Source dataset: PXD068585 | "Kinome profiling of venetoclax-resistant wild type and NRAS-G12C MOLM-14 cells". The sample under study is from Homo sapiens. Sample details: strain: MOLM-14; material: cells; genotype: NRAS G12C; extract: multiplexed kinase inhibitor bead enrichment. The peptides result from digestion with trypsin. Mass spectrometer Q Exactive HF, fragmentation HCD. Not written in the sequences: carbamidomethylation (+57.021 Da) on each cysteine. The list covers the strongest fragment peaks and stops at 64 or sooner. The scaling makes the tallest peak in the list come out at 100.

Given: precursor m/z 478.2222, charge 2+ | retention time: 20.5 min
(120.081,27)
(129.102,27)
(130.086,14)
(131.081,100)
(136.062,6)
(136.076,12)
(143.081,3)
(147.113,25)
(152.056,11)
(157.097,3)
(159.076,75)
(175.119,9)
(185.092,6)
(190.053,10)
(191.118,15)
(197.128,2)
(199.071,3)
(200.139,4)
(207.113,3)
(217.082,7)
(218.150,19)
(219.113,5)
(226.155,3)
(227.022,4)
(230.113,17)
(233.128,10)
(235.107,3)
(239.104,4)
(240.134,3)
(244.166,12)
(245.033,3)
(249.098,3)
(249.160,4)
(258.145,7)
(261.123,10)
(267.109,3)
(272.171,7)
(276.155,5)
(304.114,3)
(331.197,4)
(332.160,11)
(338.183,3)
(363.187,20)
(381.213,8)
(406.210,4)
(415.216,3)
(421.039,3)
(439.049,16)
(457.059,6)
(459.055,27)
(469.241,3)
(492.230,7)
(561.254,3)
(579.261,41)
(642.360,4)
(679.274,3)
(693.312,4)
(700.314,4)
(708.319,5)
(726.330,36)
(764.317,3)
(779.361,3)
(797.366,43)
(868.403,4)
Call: SAAFSESEK
Confidence: 99%
Theoretical neutral mass: 954.4294 Da; Bond coverage: 8 of 8; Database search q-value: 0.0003; Taxon: Homo sapiens; Observed mass: 954.430 Da; Peptide ends: one end was not made by the enzyme; Residues whose order the peaks leave open: none
Annotated peaks:
imm(F)	120.08
y1-H2O	129.10
y1-NH3	130.09
a2	131.08
internal-AA	143.08
y1	147.11
b2	159.08
internal-AF-CO	191.12
internal-SE-H2O	199.07
internal-FS-CO	207.11
internal-SE	217.08
internal-AF	219.11
b3	230.11
internal-FS	235.11
y2-H2O	258.15
y2	276.16
internal-SES	304.11
y3	363.19
y4	492.23
y5-H2O	561.25
y5	579.26
y6-H2O	708.32
y6	726.33
y7-H2O	779.36
y7	797.37
y8	868.40